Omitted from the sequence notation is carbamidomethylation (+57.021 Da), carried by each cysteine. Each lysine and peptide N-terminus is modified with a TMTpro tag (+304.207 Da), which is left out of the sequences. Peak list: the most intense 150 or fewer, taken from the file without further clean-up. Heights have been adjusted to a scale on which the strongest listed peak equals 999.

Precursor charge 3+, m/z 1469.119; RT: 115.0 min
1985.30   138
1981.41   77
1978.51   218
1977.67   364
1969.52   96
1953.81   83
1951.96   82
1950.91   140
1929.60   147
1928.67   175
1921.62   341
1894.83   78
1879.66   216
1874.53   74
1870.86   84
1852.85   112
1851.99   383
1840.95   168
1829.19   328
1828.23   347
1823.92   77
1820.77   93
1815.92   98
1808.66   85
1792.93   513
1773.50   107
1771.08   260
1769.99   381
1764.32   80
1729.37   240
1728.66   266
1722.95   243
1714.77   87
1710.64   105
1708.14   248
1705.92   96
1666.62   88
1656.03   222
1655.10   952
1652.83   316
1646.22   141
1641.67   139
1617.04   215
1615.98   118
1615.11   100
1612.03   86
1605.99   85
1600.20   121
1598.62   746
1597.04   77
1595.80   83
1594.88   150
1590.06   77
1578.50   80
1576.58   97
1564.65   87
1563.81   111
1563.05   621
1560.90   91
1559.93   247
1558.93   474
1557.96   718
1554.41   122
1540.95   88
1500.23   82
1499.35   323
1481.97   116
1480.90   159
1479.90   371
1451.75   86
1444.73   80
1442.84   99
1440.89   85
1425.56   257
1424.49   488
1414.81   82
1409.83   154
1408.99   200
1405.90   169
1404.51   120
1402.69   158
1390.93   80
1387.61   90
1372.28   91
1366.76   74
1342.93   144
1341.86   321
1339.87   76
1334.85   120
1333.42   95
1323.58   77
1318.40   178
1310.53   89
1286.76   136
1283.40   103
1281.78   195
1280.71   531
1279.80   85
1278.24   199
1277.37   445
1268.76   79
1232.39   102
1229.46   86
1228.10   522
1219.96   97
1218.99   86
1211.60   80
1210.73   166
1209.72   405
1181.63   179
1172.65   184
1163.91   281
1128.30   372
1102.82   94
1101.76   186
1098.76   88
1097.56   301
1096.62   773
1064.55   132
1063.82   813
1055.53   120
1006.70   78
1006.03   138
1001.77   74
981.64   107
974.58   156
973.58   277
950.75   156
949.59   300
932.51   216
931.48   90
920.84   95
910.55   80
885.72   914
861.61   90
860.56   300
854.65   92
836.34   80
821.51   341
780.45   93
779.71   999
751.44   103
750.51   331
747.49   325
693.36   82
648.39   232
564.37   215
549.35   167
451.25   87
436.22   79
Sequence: MLVVLLQANRDPDAGIDEAQVEQDAQALFQAGELK via the M+1 peak
Posterior probability: 50%
Lower-ranked matches: MLVVLLQANRDPDAGIDEAQ[Deamidated]VEQDAQALFQAGELK 25%; MLVVLLQAN[Deamidated]RDPDAGIDEAQVEQDAQALFQAGELK 5%
Protein: Annexin A5 (ANXA5, P08758); Species: Homo sapiens; Neutral mass: 4404.335 Da (M+1 peak)
Identified fragments, assuming the first:
b11^2+	779.71
b28^2+ or b12	1655.10
b13^2+	885.72
b17^2+	1063.82
y7	1096.62
b27^2+	1598.62
b11	1557.96
b26^2+	1563.05
y9	1280.71
b20^2+	1228.10
y24^2+	1424.49
b11 M+1	1558.93
b21^2+	1277.37
y8	1209.72
y14	1851.99
b13	1769.99
b18^2+	1128.30
y11	1479.90
b34^2+	1977.67
b31^2+	1828.23
y5	821.51
y4	750.51
b4	747.49
b22^2+	1341.86
y7 M+1	1097.56
b5	860.56
y6	949.59
b19^2+	1163.91
b6	973.58
b29^2+	1728.66
b13 M+1	1771.08
y13	1722.95
b3	648.39
y6-NH3	932.51
y2	564.37
y27^2+	1617.04
y9 M+1	1281.78
b7	1101.76
b8	1172.65
y22^2+	1318.40
y33^2+	1928.67
b23^2+	1405.90
b14	1840.95
b2	549.35
y8 M+1	1210.73
y11 M+1	1480.90
y6 M+1	950.75
b6 M+1	974.58
y12	1594.88
y15	1950.91
b16^2+	1006.03
y34^2+	1985.30
b9	1286.76
y14 M+1	1852.85
y4 M+1	751.44
b10	1442.84
y13-NH3	1705.92
b7 M+1	1102.82
b5 M+1	861.61
y1	451.25
y12 M+1	1595.80
y3	693.36
y15 M+1	1951.96
b1	436.22
b14-NH3	1823.92
y23-H2O^2+	1366.76

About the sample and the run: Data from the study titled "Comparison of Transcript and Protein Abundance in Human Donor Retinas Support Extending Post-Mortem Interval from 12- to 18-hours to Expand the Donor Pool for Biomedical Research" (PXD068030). Source species: Homo sapiens. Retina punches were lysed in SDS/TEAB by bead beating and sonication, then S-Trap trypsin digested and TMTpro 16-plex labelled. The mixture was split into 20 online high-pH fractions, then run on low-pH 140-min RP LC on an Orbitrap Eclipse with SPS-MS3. Sample conditions: material: retina (macular punch inferior to fovea); mixed in multiplex: post-mortem interval 12 h and 18 h, 7 donors; fraction: high pH fraction 32% acetonitrile. The sample was digested using trypsin. Data were collected with CID fragmentation on Orbitrap Eclipse. Fragment m/z values are accurate only to about 0.5.